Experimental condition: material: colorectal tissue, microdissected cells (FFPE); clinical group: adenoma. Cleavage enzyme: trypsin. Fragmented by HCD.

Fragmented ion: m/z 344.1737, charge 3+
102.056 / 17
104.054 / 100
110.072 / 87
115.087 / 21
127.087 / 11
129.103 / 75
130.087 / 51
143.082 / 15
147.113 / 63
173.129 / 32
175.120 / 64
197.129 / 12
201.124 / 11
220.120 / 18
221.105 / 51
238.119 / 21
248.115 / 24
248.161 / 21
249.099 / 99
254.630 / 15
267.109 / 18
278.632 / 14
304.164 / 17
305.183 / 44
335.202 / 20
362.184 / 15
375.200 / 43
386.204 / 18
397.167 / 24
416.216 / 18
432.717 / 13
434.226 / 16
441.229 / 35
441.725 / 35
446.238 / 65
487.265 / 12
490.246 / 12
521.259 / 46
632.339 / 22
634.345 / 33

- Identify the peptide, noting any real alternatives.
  {"MQHLSEGTK": "very high"}

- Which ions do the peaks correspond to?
  102.056 → immonium E
104.054 → immonium M
110.072 → immonium H
129.103 → y1-H2O
130.087 → y1-NH3
147.113 → y1
173.129 → int. LS-CO
201.124 → int. LS
248.161 → y2
305.183 → y3
386.204 → y7 2+
397.167 → b3
416.216 → y4-H2O
434.226 → y4
441.229 → y8-H2O 2+
441.725 → y8-NH3 2+
521.259 → y5
634.345 → y6